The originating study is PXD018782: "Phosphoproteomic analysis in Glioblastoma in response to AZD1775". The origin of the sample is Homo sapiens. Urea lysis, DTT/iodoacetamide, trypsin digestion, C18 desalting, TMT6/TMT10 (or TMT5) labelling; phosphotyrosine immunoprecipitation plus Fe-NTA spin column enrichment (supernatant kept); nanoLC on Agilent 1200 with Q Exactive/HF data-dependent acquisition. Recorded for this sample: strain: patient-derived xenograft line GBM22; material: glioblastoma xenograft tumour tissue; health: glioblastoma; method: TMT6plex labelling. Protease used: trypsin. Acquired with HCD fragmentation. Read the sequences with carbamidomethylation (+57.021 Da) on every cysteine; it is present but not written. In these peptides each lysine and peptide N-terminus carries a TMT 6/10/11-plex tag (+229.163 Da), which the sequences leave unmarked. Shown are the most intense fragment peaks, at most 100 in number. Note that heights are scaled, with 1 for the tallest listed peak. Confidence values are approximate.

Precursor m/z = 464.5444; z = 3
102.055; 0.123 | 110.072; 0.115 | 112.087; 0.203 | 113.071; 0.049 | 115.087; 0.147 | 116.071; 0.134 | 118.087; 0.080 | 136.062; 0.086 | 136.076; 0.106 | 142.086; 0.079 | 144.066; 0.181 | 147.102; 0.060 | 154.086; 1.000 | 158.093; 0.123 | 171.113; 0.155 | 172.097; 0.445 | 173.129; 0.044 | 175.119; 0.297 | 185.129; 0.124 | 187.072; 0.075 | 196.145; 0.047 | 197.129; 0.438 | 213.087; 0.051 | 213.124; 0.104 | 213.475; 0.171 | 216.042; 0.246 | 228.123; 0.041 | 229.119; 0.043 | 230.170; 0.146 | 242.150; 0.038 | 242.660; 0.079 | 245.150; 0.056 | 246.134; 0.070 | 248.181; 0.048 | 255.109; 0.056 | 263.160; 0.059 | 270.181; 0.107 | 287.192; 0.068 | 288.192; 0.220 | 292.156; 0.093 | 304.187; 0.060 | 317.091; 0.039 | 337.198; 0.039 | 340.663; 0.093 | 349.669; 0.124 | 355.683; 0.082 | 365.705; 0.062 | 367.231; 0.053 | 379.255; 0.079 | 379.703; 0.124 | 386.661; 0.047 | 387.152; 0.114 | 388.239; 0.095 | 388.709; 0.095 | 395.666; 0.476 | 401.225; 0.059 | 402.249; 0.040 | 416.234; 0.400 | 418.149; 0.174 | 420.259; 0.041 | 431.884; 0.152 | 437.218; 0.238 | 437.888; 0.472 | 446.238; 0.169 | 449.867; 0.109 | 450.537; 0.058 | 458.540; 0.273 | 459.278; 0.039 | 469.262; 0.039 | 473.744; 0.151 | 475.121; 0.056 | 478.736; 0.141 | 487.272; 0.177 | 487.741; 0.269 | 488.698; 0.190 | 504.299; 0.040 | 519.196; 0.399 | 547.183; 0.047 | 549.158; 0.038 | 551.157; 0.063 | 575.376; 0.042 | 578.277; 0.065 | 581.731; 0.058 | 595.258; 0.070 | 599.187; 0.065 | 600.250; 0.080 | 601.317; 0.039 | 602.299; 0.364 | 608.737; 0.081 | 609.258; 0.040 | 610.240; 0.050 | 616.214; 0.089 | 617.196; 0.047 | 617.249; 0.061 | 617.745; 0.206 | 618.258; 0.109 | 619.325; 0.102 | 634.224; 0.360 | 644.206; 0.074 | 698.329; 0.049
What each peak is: 175.119: y1 +R; 418.149: y2 +Y(+79.97); 519.196: y3 +T; 634.224: y4 +D; 395.666: y5 2+ +R; 488.698: y7 2+ +AD; 287.192: b1 +G; 416.234: b2 +E; 487.272: b3 +A; 602.299: b4 +D; 379.703: b5 2+ +R; 437.218: b6 2+ +D; 487.741: b7 2+ +T; 609.258: b8 2+ +Y(+79.97); 158.093: y1-NH3; 616.214: y4-H2O; 617.196: y4-NH3; 386.661: y5-H2O 2+; 387.152: y5-NH3 2+; 469.262: b3-H2O; 478.736: b7-H2O 2+; 600.250: b8-H2O 2+; 388.239: a2; 459.278: a3; 431.884: parent-H3PO4 3+; 458.540: parent-H2O 3+; 102.055: Imm-E; 112.087: Imm-R-NH3; 136.076: Imm-Y; 216.042: Imm-Y(ph); 230.170: cleaved tag
Sequence: GEADRDTY(+79.97)R
How sure: 99%
Mods: phosphorylation on Y8; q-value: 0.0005; Protein's organism: Homo sapiens; Stretches of unproven order: none